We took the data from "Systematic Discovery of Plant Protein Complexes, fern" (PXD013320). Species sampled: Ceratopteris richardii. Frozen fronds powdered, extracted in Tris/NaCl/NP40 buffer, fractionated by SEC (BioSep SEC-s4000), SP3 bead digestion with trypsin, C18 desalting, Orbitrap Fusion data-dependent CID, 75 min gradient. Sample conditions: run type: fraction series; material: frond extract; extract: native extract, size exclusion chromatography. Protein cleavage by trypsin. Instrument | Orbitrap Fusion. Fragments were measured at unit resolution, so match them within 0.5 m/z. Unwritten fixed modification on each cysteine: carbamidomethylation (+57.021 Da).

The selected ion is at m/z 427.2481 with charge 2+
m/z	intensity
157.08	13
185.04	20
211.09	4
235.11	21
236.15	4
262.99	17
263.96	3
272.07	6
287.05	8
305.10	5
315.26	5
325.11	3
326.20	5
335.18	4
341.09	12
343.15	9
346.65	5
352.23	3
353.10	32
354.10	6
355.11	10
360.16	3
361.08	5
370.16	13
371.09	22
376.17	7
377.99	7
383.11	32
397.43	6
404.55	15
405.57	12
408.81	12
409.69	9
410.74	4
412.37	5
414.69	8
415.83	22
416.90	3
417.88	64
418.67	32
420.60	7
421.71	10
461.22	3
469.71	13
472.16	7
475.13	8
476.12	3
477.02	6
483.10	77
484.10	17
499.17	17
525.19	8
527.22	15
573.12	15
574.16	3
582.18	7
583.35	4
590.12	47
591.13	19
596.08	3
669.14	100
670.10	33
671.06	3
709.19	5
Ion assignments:
* 483.10 = y4
* 669.14 = y6 +SV
* 185.04 = b2 +AI
* 371.09 = b4 +SV
* 353.10 = b4-H2O
* 157.08 = a2 or y1-H2O
* 417.88 = p-H2O++
* 354.10 = b4-H2O isotope
* 484.10 = y4 isotope
* 670.10 = y6 isotope
Candidate peptides:
1. AISVPNPR (85%)
Modified residues: none; Theoretical neutral mass: 852.4818 Da; Mass error: -0.1 ppm; Share of listed intensity explained: 42%; Bonds covered: 2 of 7; Protein's organism: Ceratopteris richardii; Stretches of unproven order: A1-I2, S3-V4, P5-R8